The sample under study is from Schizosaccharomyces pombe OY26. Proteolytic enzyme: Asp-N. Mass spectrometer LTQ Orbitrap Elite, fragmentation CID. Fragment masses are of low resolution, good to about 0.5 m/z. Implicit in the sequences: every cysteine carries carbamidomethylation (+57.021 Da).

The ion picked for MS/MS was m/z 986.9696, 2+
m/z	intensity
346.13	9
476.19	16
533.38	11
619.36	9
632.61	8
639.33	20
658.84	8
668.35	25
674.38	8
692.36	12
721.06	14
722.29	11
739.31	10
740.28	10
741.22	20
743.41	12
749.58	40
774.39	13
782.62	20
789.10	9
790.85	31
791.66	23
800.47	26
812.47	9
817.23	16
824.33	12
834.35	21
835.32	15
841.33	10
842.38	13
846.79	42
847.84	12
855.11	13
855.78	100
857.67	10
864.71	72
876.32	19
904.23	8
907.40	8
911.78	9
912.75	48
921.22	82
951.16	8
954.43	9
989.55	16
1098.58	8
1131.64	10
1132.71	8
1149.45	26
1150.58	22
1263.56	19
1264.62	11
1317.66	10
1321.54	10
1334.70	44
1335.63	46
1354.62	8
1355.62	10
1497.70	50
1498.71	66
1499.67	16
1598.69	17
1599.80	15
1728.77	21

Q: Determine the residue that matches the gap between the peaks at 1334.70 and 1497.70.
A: Spacing 163.00 -> tyrosine (Y), residue mass 163.06.

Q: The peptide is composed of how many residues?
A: Length: 17 residues.

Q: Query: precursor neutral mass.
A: 1971.925 Da [(m/z − 1.00728) × 2].

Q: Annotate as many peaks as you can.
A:
476.19 y_4
639.33 y_5
824.33 y_7
1354.62 y_11
619.36 b_6
876.32 b_8
989.55 b_9
1149.45 b_10
1263.56 b_11
1334.70 b_12
1497.70 b_13
749.58 b_13 2+
1598.69 b_14
864.71 b_15 2+
921.22 b_16 2+
692.36 y_6-H2O
1131.64 b_10-H2O
1317.66 b_12-NH3
658.84 b_12-H2O 2+
1132.71 b_10-H2O isotope
1150.58 b_10 isotope
1264.62 b_11 isotope
1599.80 b_14 isotope

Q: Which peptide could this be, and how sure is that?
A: {"EAFVATKEICNAYTELN": 0.99}

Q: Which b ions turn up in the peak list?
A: b6, b8, b9, b10, b11, b12, b13, b14, b15 and b16.

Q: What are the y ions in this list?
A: y4, y5, y7 and y11.

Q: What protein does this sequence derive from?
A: Lysine--tRNA ligase, cytoplasmic (krs1, Q9UUE6), residues 491 to 507.